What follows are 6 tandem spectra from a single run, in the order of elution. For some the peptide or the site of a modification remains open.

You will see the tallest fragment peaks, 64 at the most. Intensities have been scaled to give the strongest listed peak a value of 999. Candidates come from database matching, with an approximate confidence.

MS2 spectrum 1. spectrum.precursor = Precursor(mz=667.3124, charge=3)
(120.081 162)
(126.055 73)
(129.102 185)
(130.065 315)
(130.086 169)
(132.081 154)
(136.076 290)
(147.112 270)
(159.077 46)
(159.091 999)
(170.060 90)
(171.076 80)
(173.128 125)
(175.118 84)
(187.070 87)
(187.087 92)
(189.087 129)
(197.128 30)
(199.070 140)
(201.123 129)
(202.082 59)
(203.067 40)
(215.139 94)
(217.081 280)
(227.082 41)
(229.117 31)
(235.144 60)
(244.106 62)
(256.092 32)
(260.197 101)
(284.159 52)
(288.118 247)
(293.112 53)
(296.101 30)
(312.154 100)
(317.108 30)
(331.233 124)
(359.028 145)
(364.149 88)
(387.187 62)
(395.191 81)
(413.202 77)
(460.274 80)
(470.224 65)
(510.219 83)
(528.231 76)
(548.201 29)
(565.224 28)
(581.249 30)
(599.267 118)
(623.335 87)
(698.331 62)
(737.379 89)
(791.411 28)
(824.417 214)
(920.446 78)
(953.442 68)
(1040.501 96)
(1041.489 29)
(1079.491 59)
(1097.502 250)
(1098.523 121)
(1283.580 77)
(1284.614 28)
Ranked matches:
- ESITDAVWGSESNYEAIK via the M+1 peak [very strong, 99%]
Taxon: Mus musculus
Measured neutral mass: 1998.915 Da (M+1 peak)
Fragment matches:
(120.081 162) [n/a]
(126.055 73) [n/a]
(129.102 185) [y1-H2O]
(130.065 315) [n/a]
(130.086 169) [y1-NH3]
(132.081 154) [n/a]
(136.076 290) [imm. Y]
(147.112 270) [y1]
(159.077 46) [int. DA-CO]
(159.091 999) [imm. W]
(170.060 90) [n/a]
(171.076 80) [n/a]
(173.128 125) [int. SI-CO]
(175.118 84) [n/a]
(187.070 87) [int. DA]
(187.087 92) [n/a]
(189.087 129) [a2]
(197.128 30) [int. IT-H2O]
(199.070 140) [b2-H2O]
(201.123 129) [int. SI]
(202.082 59) [int. SN]
(203.067 40) [n/a]
(215.139 94) [int. IT]
(217.081 280) [b2]
(227.082 41) [n/a]
(229.117 31) [n/a]
(235.144 60) [n/a]
(244.106 62) [int. WG]
(256.092 32) [n/a]
(260.197 101) [y2]
(284.159 52) [n/a]
(288.118 247) [int. TDA]
(293.112 53) [int. YE]
(296.101 30) [n/a]
(312.154 100) [b3-H2O]
(317.108 30) [n/a]
(331.233 124) [y3]
(359.028 145) [n/a]
(364.149 88) [int. YEA]
(387.187 62) [int. TDAV]
(395.191 81) [n/a]
(413.202 77) [b4-H2O]
(460.274 80) [y4]
(470.224 65) [n/a]
(510.219 83) [n/a]
(528.231 76) [b5-H2O]
(548.201 29) [n/a]
(565.224 28) [n/a]
(581.249 30) [n/a]
(599.267 118) [b6-H2O]
(623.335 87) [y5]
(698.331 62) [b7-H2O]
(737.379 89) [y6]
(791.411 28) [n/a]
(824.417 214) [y7]
(920.446 78) [n/a]
(953.442 68) [y8]
(1040.501 96) [y9]
(1041.489 29) [n/a]
(1079.491 59) [y10-H2O]
(1097.502 250) [y10]
(1098.523 121) [n/a]
(1283.580 77) [y11]
(1284.614 28) [n/a]

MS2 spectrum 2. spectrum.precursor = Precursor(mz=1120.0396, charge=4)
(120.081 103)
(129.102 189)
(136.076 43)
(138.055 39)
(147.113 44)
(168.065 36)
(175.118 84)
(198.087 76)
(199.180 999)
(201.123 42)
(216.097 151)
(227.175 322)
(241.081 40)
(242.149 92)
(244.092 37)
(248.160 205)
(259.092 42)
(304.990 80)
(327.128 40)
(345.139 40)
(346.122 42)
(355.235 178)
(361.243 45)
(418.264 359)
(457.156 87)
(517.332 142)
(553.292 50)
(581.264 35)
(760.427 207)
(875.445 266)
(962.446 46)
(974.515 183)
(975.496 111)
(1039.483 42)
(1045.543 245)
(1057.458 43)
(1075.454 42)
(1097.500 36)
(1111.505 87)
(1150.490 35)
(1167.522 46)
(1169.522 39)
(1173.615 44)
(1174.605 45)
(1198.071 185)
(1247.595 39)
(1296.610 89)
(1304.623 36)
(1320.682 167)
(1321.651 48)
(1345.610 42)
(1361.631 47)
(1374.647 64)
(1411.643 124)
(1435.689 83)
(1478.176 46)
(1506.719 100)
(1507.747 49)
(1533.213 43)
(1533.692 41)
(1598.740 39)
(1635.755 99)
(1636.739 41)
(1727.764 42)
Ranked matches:
- LIQSEEINDTHIQTMDLVSQETGEKEADFQAVDNEVGLTK via the M+2 peak [strong, 95%]
Taxon: Mus musculus
Measured neutral mass: 4476.129 Da (M+2 peak)
Fragment matches:
(120.081 103) [imm. F]
(129.102 189) [y1-H2O]
(136.076 43) [n/a]
(138.055 39) [n/a]
(147.113 44) [y1]
(168.065 36) [n/a]
(175.118 84) [n/a]
(198.087 76) [int. QS-H2O]
(199.180 999) [a2]
(201.123 42) [y4-NH3 2+]
(216.097 151) [int. QS]
(227.175 322) [b2]
(241.081 40) [int. EE-H2O]
(242.149 92) [int. IQ]
(244.092 37) [int. NE]
(248.160 205) [y2]
(259.092 42) [int. EE]
(304.990 80) [n/a]
(327.128 40) [int. QSE-H2O]
(345.139 40) [int. QSE]
(346.122 42) [int. SEE]
(355.235 178) [b3]
(361.243 45) [y3]
(418.264 359) [y4]
(457.156 87) [n/a]
(517.332 142) [y5]
(553.292 50) [b5-H2O]
(581.264 35) [n/a]
(760.427 207) [y7]
(875.445 266) [y8]
(962.446 46) [n/a]
(974.515 183) [y9]
(975.496 111) [y18 2+]
(1039.483 42) [n/a]
(1045.543 245) [y10]
(1057.458 43) [n/a]
(1075.454 42) [n/a]
(1097.500 36) [n/a]
(1111.505 87) [n/a]
(1150.490 35) [n/a]
(1167.522 46) [n/a]
(1169.522 39) [n/a]
(1173.615 44) [y11]
(1174.605 45) [n/a]
(1198.071 185) [y22 2+]
(1247.595 39) [y23 2+]
(1296.610 89) [n/a]
(1304.623 36) [n/a]
(1320.682 167) [y12]
(1321.651 48) [n/a]
(1345.610 42) [n/a]
(1361.631 47) [y25 2+]
(1374.647 64) [n/a]
(1411.643 124) [n/a]
(1435.689 83) [y13]
(1478.176 46) [n/a]
(1506.719 100) [y14]
(1507.747 49) [n/a]
(1533.213 43) [y28-NH3 2+]
(1533.692 41) [n/a]
(1598.740 39) [n/a]
(1635.755 99) [y15]
(1636.739 41) [n/a]
(1727.764 42) [n/a]

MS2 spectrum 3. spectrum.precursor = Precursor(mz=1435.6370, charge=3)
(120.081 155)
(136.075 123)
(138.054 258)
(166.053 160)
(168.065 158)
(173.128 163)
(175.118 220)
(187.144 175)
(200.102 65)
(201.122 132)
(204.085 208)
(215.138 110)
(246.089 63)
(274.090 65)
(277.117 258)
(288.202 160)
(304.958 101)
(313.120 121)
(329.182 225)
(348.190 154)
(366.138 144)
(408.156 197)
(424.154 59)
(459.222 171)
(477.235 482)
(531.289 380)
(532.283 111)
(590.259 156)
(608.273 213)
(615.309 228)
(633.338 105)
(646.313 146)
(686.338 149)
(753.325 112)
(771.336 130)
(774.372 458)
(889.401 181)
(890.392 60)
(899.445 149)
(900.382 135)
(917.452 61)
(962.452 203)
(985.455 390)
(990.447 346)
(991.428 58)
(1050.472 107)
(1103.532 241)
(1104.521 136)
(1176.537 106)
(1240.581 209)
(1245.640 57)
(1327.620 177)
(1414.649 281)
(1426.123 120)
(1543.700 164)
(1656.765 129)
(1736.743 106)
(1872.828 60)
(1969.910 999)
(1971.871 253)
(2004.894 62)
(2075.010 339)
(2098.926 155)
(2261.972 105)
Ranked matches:
- TLNMENEPDNEEVDEATRPNGDYDTELQALHEMVQQK via the M+2 peak [weak, 50%]
Measured neutral mass: 4303.889 Da (M+2 peak)
Fragment matches:
(120.081 155) [n/a]
(136.075 123) [imm. Y]
(138.054 258) [n/a]
(166.053 160) [n/a]
(168.065 158) [n/a]
(173.128 163) [n/a]
(175.118 220) [n/a]
(187.144 175) [a2]
(200.102 65) [n/a]
(201.122 132) [n/a]
(204.085 208) [n/a]
(215.138 110) [b2]
(246.089 63) [n/a]
(274.090 65) [n/a]
(277.117 258) [n/a]
(288.202 160) [n/a]
(304.958 101) [n/a]
(313.120 121) [n/a]
(329.182 225) [b3]
(348.190 154) [n/a]
(366.138 144) [n/a]
(408.156 197) [n/a]
(424.154 59) [n/a]
(459.222 171) [n/a]
(477.235 482) [n/a]
(531.289 380) [n/a]
(532.283 111) [n/a]
(590.259 156) [n/a]
(608.273 213) [n/a]
(615.309 228) [n/a]
(633.338 105) [y5]
(646.313 146) [n/a]
(686.338 149) [n/a]
(753.325 112) [n/a]
(771.336 130) [n/a]
(774.372 458) [n/a]
(889.401 181) [n/a]
(890.392 60) [n/a]
(899.445 149) [y7]
(900.382 135) [n/a]
(917.452 61) [n/a]
(962.452 203) [n/a]
(985.455 390) [n/a]
(990.447 346) [n/a]
(991.428 58) [n/a]
(1050.472 107) [n/a]
(1103.532 241) [n/a]
(1104.521 136) [n/a]
(1176.537 106) [n/a]
(1240.581 209) [n/a]
(1245.640 57) [n/a]
(1327.620 177) [n/a]
(1414.649 281) [n/a]
(1426.123 120) [n/a]
(1543.700 164) [n/a]
(1656.765 129) [n/a]
(1736.743 106) [n/a]
(1872.828 60) [n/a]
(1969.910 999) [n/a]
(1971.871 253) [n/a]
(2004.894 62) [n/a]
(2075.010 339) [n/a]
(2098.926 155) [n/a]
(2261.972 105) [n/a]

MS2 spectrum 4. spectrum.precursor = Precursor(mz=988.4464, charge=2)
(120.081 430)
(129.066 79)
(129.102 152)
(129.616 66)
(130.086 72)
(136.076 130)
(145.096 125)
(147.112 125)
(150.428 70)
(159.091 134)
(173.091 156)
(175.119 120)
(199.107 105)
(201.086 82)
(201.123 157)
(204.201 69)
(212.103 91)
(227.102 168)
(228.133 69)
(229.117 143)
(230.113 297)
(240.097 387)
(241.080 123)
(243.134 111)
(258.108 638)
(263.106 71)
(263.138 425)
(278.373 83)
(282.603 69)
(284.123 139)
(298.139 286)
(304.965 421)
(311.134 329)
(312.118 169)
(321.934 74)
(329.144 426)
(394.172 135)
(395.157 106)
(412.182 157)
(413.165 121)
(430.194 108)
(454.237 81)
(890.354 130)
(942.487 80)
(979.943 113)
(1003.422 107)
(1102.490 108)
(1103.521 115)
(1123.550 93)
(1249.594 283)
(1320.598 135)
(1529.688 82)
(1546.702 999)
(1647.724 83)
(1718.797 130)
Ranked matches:
- QEATPEAFVLSNLEMSST with a sodium ion in place of a proton (+21.982 Da); the site is not settled [weak, 40%]
Measured neutral mass: 1974.878 Da
Fragment matches:
(120.081 430) [imm. F]
(129.066 79) [n/a]
(129.102 152) [n/a]
(129.616 66) [n/a]
(130.086 72) [n/a]
(136.076 130) [n/a]
(145.096 125) [int. AT-CO]
(147.112 125) [n/a]
(150.428 70) [n/a]
(159.091 134) [n/a]
(173.091 156) [int. AT]
(175.119 120) [n/a]
(199.107 105) [int. TP]
(201.086 82) [int. EA]
(201.123 157) [int. LS]
(204.201 69) [n/a]
(212.103 91) [n/a]
(227.102 168) [int. PE]
(228.133 69) [int. NL]
(229.117 143) [n/a]
(230.113 297) [a2]
(240.097 387) [b2-H2O]
(241.080 123) [b2-NH3]
(243.134 111) [n/a]
(258.108 638) [b2]
(263.106 71) [n/a]
(263.138 425) [n/a]
(278.373 83) [n/a]
(282.603 69) [n/a]
(284.123 139) [n/a]
(298.139 286) [int. PEA]
(304.965 421) [n/a]
(311.134 329) [b3-H2O]
(312.118 169) [b3-NH3]
(321.934 74) [n/a]
(329.144 426) [b3]
(394.172 135) [n/a]
(395.157 106) [n/a]
(412.182 157) [b4-H2O]
(413.165 121) [b4-NH3]
(430.194 108) [b4]
(454.237 81) [n/a]
(890.354 130) [y8]
(942.487 80) [n/a]
(979.943 113) [p-NH3 2+]
(1003.422 107) [y9]
(1102.490 108) [y10]
(1103.521 115) [n/a]
(1123.550 93) [n/a]
(1249.594 283) [y11]
(1320.598 135) [y12]
(1529.688 82) [y14-NH3]
(1546.702 999) [y14]
(1647.724 83) [y15]
(1718.797 130) [y16]

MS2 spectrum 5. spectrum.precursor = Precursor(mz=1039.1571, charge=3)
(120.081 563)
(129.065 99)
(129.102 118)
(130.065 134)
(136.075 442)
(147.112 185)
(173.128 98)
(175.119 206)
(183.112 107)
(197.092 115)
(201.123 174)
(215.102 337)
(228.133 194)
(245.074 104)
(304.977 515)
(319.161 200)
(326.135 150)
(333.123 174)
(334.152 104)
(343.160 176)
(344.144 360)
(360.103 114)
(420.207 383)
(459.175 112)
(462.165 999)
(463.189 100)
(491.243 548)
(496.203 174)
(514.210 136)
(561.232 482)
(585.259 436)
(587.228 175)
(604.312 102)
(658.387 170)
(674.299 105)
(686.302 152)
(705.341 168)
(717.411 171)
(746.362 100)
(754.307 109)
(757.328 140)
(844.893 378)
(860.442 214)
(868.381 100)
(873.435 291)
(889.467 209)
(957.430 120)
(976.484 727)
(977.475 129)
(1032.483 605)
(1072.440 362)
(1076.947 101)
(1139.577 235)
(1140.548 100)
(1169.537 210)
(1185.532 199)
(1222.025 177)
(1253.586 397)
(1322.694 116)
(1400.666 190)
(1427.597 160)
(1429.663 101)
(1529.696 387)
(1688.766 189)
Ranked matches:
- GAVDEDVAEADIISTVEFNYSGDLLATGDK via the M+1 peak [very strong, 99%]
Taxon: Mus musculus
Measured neutral mass: 3114.449 Da (M+1 peak)
Fragment matches:
(120.081 563) [imm. F]
(129.065 99) [b2]
(129.102 118) [y1-H2O]
(130.065 134) [n/a]
(136.075 442) [imm. Y]
(147.112 185) [y1]
(173.128 98) [int. IS-CO]
(175.119 206) [n/a]
(183.112 107) [int. IS-H2O]
(197.092 115) [n/a]
(201.123 174) [int. IS]
(215.102 337) [int. VD]
(228.133 194) [b3]
(245.074 104) [int. DE]
(304.977 515) [n/a]
(319.161 200) [y3]
(326.135 150) [int. VDE-H2O]
(333.123 174) [n/a]
(334.152 104) [n/a]
(343.160 176) [b4]
(344.144 360) [int. VDE]
(360.103 114) [int. DED]
(420.207 383) [y4]
(459.175 112) [n/a]
(462.165 999) [n/a]
(463.189 100) [n/a]
(491.243 548) [y5]
(496.203 174) [n/a]
(514.210 136) [n/a]
(561.232 482) [n/a]
(585.259 436) [n/a]
(587.228 175) [b6]
(604.312 102) [n/a]
(658.387 170) [n/a]
(674.299 105) [n/a]
(686.302 152) [b7]
(705.341 168) [n/a]
(717.411 171) [y7]
(746.362 100) [n/a]
(754.307 109) [n/a]
(757.328 140) [b8]
(844.893 378) [n/a]
(860.442 214) [n/a]
(868.381 100) [b9-H2O]
(873.435 291) [n/a]
(889.467 209) [y9]
(957.430 120) [b10]
(976.484 727) [y10]
(977.475 129) [n/a]
(1032.483 605) [n/a]
(1072.440 362) [b11]
(1076.947 101) [n/a]
(1139.577 235) [y11]
(1140.548 100) [n/a]
(1169.537 210) [n/a]
(1185.532 199) [b12]
(1222.025 177) [n/a]
(1253.586 397) [y12]
(1322.694 116) [n/a]
(1400.666 190) [y13]
(1427.597 160) [n/a]
(1429.663 101) [n/a]
(1529.696 387) [y14]
(1688.766 189) [n/a]

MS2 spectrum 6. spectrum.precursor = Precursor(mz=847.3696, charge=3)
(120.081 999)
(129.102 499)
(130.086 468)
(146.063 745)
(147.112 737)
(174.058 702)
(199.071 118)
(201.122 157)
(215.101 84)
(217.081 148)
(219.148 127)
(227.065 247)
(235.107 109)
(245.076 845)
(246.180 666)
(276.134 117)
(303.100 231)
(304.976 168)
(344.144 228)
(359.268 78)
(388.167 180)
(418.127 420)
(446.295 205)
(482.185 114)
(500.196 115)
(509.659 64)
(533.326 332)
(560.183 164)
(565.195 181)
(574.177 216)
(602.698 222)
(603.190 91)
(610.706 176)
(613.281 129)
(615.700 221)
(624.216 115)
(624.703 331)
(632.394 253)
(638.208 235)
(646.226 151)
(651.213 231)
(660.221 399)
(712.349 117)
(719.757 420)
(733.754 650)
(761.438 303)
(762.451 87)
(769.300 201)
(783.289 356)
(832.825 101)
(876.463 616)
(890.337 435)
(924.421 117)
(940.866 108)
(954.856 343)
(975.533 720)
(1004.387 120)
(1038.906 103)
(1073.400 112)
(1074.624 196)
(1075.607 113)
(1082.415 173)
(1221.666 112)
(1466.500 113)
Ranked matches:
- MEDFQAS[Phospho]EETAFVVDEVSSIVK [moderate, 65%]
- MEDFQASEET[Phospho]AFVVDEVSSIVK [very weak, 20%]
Measured neutral mass: 2539.087 Da
Fragment matches under the best match:
(120.081 999) [imm. F]
(129.102 499) [y1-H2O]
(130.086 468) [y1-NH3]
(146.063 745) [n/a]
(147.112 737) [y1]
(174.058 702) [n/a]
(199.071 118) [n/a]
(201.122 157) [n/a]
(215.101 84) [n/a]
(217.081 148) [n/a]
(219.148 127) [n/a]
(227.065 247) [n/a]
(235.107 109) [n/a]
(245.076 845) [n/a]
(246.180 666) [y2]
(276.134 117) [n/a]
(303.100 231) [n/a]
(304.976 168) [n/a]
(344.144 228) [int. VDE]
(359.268 78) [n/a]
(388.167 180) [n/a]
(418.127 420) [n/a]
(446.295 205) [y4]
(482.185 114) [n/a]
(500.196 115) [n/a]
(509.659 64) [n/a]
(533.326 332) [y5]
(560.183 164) [n/a]
(565.195 181) [n/a]
(574.177 216) [n/a]
(602.698 222) [n/a]
(603.190 91) [n/a]
(610.706 176) [n/a]
(613.281 129) [n/a]
(615.700 221) [n/a]
(624.216 115) [n/a]
(624.703 331) [n/a]
(632.394 253) [y6]
(638.208 235) [n/a]
(646.226 151) [n/a]
(651.213 231) [n/a]
(660.221 399) [n/a]
(712.349 117) [n/a]
(719.757 420) [n/a]
(733.754 650) [n/a]
(761.438 303) [y7]
(762.451 87) [n/a]
(769.300 201) [n/a]
(783.289 356) [n/a]
(832.825 101) [n/a]
(876.463 616) [y8]
(890.337 435) [n/a]
(924.421 117) [n/a]
(940.866 108) [n/a]
(954.856 343) [n/a]
(975.533 720) [y9]
(1004.387 120) [n/a]
(1038.906 103) [n/a]
(1073.400 112) [n/a]
(1074.624 196) [n/a]
(1075.607 113) [n/a]
(1082.415 173) [n/a]
(1221.666 112) [y11]
(1466.500 113) [b12]

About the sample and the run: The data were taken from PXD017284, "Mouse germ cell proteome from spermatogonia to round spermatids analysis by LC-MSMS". Sample source (organism): Mus musculus. Experimental condition: material: male germ cells; fraction: fraction 1. Digestion: trypsin. Instrument: Q Exactive HF (fragmentation by HCD).